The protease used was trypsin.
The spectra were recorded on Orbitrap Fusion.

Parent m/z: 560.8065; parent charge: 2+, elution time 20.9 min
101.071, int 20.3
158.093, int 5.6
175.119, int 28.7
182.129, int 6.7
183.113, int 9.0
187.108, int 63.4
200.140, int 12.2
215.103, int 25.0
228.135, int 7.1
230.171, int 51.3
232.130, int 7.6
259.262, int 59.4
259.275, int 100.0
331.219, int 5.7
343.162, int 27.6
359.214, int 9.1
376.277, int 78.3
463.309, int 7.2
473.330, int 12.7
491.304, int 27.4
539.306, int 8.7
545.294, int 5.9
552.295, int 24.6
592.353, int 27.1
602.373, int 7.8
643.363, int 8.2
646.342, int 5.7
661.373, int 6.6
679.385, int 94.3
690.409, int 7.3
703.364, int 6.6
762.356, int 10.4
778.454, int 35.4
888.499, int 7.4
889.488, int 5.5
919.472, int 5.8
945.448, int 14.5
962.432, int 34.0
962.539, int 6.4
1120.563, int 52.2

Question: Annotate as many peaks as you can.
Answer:
y1	376.277
y2	491.304
y3	592.353
y4	679.385
y5	778.454
b2	215.103
b3	343.162
y4-H2O	661.373
y6-H2O	888.499
y6-NH3	889.488
a2	187.108
p-NH3^2+	552.295
int. VQ-CO	200.140
int. VQ	228.135
imm(Q)	101.071
cleaved tag	230.171

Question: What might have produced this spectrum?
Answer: DVQVSTDK(+229.16) (confidence 99%)